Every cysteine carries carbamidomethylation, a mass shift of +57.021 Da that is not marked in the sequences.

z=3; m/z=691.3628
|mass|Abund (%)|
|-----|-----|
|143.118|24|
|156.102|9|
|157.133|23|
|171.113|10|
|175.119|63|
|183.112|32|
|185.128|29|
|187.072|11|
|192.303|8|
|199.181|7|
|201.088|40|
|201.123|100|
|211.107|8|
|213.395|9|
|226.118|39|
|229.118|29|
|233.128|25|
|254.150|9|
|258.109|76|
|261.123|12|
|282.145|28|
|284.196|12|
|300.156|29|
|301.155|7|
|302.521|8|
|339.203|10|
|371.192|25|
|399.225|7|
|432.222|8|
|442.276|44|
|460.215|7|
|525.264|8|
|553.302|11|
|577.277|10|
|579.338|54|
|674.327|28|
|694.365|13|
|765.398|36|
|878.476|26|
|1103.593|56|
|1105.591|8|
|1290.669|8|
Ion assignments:
internal-VA-28: 143.118
internal-LA-28: 157.133
internal-VA: 171.113
y1: 175.119
internal-LA: 185.128
internal-EG: 187.072
internal-AE: 201.088
a2: 201.123
b2-18: 211.107
internal-PQ: 226.118
b2: 229.118
internal-AEG: 258.109
b3-18: 282.145
internal-GIL: 284.196
b3: 300.156
internal-PQL: 339.203
internal-AEGI: 371.192
y4: 442.276
internal-PQLAD: 525.264
y5: 579.338
y6: 694.365
y7: 765.398
y8: 878.476
y10: 1103.593
b13-17: 1290.669
Candidate: EVAEGILAADPQLADHPGLR - 90%
Explained intensity: 79%
Bond coverage: 9 of 19
Precursor neutral mass: 2071.067 Da

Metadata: The sample was sourced from Microbacterium sp. Proteins were digested with trypsin. The instrument in this experiment was Q Exactive HF.